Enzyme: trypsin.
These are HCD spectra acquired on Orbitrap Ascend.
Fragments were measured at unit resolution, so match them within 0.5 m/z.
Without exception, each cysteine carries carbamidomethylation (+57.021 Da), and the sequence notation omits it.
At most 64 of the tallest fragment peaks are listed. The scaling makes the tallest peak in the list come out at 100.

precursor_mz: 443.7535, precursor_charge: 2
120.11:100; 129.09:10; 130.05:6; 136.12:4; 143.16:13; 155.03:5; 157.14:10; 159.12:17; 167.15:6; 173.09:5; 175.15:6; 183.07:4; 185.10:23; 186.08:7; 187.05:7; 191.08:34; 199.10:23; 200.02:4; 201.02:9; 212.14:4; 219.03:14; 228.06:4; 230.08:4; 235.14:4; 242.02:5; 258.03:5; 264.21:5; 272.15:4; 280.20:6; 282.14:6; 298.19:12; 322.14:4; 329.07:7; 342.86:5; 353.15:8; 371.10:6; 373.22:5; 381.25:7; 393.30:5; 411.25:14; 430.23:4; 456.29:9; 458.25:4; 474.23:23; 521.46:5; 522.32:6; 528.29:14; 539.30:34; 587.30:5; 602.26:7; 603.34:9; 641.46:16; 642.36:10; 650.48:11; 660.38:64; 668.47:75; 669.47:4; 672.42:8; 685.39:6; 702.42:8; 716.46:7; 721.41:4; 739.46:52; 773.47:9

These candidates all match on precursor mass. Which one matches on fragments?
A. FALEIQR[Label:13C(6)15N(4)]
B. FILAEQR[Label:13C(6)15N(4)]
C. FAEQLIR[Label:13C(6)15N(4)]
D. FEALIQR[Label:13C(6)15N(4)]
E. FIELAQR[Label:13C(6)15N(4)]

FAEQLIR[Label:13C(6)15N(4)], labeled C.

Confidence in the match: very high, 99%
Peaks accounted for:
668.47	y5
739.46	y6
539.30	y4
191.08	a2
185.10	y1
411.25	y3
219.03	b2
298.19	y2
201.02	b2-H2O
702.42	b6
522.32	y4-NH3
685.39	b6-NH3
167.15	y1-H2O
280.20	y2-H2O
393.30	y3-H2O
458.25	b4-H2O
721.41	y6-H2O
669.47	y5 iso1